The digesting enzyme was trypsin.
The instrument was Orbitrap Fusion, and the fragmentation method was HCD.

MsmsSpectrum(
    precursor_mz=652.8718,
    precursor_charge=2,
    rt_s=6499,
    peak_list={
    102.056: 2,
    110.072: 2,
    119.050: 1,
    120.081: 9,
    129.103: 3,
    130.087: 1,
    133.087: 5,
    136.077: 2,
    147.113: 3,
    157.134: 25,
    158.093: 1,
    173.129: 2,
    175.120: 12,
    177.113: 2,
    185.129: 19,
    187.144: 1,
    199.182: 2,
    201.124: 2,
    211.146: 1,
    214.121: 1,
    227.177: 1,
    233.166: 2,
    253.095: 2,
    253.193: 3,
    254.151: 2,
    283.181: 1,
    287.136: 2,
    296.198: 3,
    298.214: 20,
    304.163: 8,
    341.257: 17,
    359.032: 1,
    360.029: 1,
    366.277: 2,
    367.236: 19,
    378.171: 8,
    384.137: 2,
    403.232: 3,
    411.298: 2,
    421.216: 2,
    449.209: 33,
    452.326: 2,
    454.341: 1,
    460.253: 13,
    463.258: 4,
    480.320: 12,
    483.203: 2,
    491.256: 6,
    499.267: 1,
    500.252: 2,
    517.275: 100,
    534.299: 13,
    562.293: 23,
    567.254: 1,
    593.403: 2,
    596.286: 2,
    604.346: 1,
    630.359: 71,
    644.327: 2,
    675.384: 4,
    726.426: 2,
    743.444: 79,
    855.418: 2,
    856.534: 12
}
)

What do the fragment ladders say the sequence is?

Taking the precursor at m/z 652.8718 with its charge of 2+, we get a neutral mass of 1303.729 Da.

y ions: C-terminus first, starting mass water plus a proton (19.018):
y1 175.120: +156.102 = R
y2 304.163: +129.043 = E
y3 403.232: +99.069 = V
y4 460.253: +57.021 = G
y5 517.275: +57.022 = G
y6 630.359: +113.084 = L/I
y7 743.444: +113.085 = L/I
y8 856.534: +113.090 = L/I
The last y ion falls 448.20 short of MH+, which corresponds to a stretch that the mass alone does not identify

b series, reading in from the N-terminus, initial value a proton (1.007):
b2 185.129: +184.122 = a gap that fits A + L/I (order open)
b3 298.214: +113.085 = L/I
b4 449.209: +150.995 = C(+47.98)
b5 562.293: +113.084 = L/I
b6 675.384: +113.091 = L/I

What the steps support is {184.122}LC(triox)LLLGGVER; they leave the rest open. L is written for L/I.

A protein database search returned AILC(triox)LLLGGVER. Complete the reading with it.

AI accounts for the 184.122 gap (calc. 184.121).
Total: 1303.717 Da calculated, 1303.729 Da from the precursor.

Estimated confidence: highly likely, 90%
Fragment annotation:
imm(E)	102.06
a2	157.13
y1-NH3	158.09
y1	175.12
b2	185.13
internal-IL-CO	199.18
internal-GGV	214.12
internal-IL	227.18
y2-NH3	287.14
b3	298.21
y2	304.16
internal-ILC(triox)	378.17
y3	403.23
a4	421.22
b4	449.21
y4	460.25
internal-ILC(triox)L	491.26
y5-H2O	499.27
y5-NH3	500.25
y5	517.28
a5	534.30
b5	562.29
y6	630.36
b6	675.38
y7	743.44
y8	856.53